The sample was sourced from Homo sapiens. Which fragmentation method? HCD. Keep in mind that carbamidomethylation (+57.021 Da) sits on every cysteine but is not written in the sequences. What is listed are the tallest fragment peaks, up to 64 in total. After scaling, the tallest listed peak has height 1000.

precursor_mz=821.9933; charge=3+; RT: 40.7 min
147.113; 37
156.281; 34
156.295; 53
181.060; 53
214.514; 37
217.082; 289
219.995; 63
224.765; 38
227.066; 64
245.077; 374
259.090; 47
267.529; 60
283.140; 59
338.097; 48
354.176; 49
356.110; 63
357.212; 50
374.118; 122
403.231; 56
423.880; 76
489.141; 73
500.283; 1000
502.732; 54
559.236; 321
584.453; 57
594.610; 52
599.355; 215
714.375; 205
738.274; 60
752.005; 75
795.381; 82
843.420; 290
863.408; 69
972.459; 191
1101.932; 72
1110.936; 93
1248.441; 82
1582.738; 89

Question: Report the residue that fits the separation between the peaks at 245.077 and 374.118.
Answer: Between the peaks lies a gap of 129.041, matching glutamate (E), for which the residue mass is 129.043.

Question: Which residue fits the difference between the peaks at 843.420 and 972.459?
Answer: The spacing of 129.039 matches glutamate (E), whose residue mass is 129.043.

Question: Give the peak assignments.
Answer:
  147.11 y(1) +K
  403.23 y(4) +GQA
  500.28 y(5) +P
  599.36 y(6) +V
  714.38 y(7) +D
  843.42 y(8) +E
  972.46 y(9) +E
  245.08 b(2) +DE
  374.12 b(3) +E
  489.14 b(4) +D
  1248.44 b(10)
  1101.93 y(19)-NH3^2+
  227.07 b(2)-H2O
  356.11 b(3)-H2O
  217.08 a(2)
  259.09 internal EE
  283.14 internal PGQ
  354.18 internal PGQA

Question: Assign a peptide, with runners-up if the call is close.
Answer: DEEDEEDKEEDEEEDVPGQAK
Confidence: confident, 99%
Alternative assignments: none in contention

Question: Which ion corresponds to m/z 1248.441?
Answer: mz=1248.441; ion=b(10); description=the first 10 residues (DEEDEEDKEE), charge 1+

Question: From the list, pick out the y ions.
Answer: y1, y4, y5, y6, y7, y8 and y9.